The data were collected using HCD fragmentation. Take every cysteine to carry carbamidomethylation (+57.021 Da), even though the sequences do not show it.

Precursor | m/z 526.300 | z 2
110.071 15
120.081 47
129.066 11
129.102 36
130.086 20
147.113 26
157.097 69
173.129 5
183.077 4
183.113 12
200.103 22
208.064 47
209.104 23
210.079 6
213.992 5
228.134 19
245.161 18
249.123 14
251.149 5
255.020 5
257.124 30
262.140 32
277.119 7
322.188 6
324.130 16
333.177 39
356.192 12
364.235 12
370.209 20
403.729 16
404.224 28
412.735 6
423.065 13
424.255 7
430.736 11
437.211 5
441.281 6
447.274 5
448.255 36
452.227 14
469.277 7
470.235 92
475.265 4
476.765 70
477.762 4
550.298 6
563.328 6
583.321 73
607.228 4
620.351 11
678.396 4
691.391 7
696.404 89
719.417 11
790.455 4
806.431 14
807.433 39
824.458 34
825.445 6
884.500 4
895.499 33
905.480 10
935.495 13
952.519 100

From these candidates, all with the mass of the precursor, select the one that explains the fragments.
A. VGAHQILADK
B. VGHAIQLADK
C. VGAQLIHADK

Candidate C. b and y ions matched: 14 for A, 11 for B and 19 for C.

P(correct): 0.99
Annotation: 110.07 -> imm H, 129.07 -> internal-GA, 129.10 -> a2, 130.09 -> y1-NH3, 147.11 -> y1, 157.10 -> b2, 200.10 -> internal-AQ, 209.10 -> internal-HA, 228.13 -> b3, 251.15 -> internal-IH, 257.12 -> internal-GAQ, 262.14 -> y2, 322.19 -> internal-IHA, 324.13 -> internal-HAD, 333.18 -> y3, 356.19 -> b4, 364.24 -> internal-LIH, 370.21 -> internal-GAQL, 403.73 -> y7-H2O++, 404.22 -> y7-NH3++, 412.74 -> y7++, 437.21 -> internal-IHAD, 441.28 -> a5, 448.26 -> y8++, 452.23 -> y4-H2O, 469.28 -> b5, 470.24 -> y4, 476.77 -> y9++, 583.32 -> y5, 678.40 -> y6-H2O, 696.40 -> y6, 719.42 -> b7, 790.46 -> b8, 807.43 -> y7-NH3, 824.46 -> y7, 895.50 -> y8, 905.48 -> b9, 935.50 -> y9-NH3, 952.52 -> y9